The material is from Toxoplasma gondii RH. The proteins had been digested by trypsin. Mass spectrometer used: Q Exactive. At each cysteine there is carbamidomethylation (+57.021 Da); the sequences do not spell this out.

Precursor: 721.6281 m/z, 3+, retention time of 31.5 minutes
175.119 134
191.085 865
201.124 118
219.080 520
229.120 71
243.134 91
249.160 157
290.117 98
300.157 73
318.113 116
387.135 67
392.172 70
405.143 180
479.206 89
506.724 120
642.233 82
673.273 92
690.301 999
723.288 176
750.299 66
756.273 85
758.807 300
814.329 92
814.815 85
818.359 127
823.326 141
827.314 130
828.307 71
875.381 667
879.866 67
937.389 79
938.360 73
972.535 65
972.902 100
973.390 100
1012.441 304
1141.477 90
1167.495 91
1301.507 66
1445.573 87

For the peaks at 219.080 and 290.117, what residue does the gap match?
Difference 71.037, in line with alanine (A) (residue mass 71.037).

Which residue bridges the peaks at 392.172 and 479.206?
The gap is 87.034, which matches serine (S), residue mass 87.032.

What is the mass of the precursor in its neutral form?
Result 2161.862 Da; calc: (m/z − 1.00728) × 3.

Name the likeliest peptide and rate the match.
SMADLEAGSCEHGQPNSGCR, 0.99

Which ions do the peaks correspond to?
y(1): 175.119
a(2): 191.085
int. DL-CO: 201.124
b(2): 219.080
int. DL: 229.120
int. LE: 243.134
b(3): 290.117
int. ADL: 300.157
int. MAD: 318.113
b(4)-H2O: 387.135
y(3): 392.172
b(4): 405.143
y(4): 479.206
y(9)^2: 506.724
y(6): 690.301
y(13)^2: 723.288
y(14)-NH3^2: 750.299
y(14)^2: 758.807
y(15)-H2O^2: 814.329
y(15)-NH3^2: 814.815
y(7): 818.359
y(15)^2: 823.326
y(8): 875.381
y(16)^2: 879.866
y(17)^2: 937.389
y(18)^2: 972.902
y(9): 1012.441
y(10): 1141.477
y(11): 1301.507
y(13): 1445.573

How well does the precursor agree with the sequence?
Computed m/z 721.6265, giving +2.3 ppm error.

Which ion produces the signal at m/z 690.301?
What appears at m/z 690.301 is y(6), namely the last 6 residues (PNSGCR), charge 1+.

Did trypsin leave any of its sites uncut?
No missed cleavages.